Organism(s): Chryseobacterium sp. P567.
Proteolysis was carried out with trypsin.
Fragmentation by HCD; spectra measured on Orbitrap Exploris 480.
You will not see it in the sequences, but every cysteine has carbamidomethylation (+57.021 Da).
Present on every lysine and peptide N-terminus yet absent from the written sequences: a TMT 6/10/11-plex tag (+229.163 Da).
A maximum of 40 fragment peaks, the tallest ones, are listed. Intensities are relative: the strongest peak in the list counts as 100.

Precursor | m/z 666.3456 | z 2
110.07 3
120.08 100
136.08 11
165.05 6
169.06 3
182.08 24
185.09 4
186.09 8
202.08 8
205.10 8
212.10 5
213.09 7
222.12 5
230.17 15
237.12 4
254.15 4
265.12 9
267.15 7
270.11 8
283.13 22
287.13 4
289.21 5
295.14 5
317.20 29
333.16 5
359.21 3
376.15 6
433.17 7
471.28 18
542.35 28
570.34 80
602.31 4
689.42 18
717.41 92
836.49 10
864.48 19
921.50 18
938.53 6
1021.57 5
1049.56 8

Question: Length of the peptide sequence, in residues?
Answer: Its length is 10 residues.

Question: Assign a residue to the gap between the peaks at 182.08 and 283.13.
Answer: Measured gap 101.05 versus residue mass 101.05: a match to threonine (T).

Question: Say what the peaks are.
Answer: y1 +Y (182.08); y2 +T (283.13); b1 +S (317.20); b3 +PG (471.28); b4 +V (570.34); b5 +F (717.41); b6 +F (864.48); b7 +G (921.50); b8 +Q (1049.56); y2-18 (265.12); a1 (289.21); a4 (542.35); a5 (689.42); a6 (836.49); a8 (1021.57); int GQ (186.09); int FG (205.10); int PGV (254.15); int FF-28 (267.15); int GQT (287.13); int FF (295.14); int FGQ (333.16); F immonium (120.08); Y immonium (136.08); tag ion (230.17)

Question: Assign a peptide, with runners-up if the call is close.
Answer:
- SPGVFFGQTY [0.99]

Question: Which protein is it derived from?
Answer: DNA-directed RNA polymerase subunit beta (rpoB, A0A1Z3W4T4, Chryseobacterium indologenes), residues 154 to 163; number of other genes with the same peptide: 1.

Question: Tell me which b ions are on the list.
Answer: b1, b3, b4, b5, b6, b7 and b8.

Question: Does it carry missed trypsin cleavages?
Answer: Zero missed sites.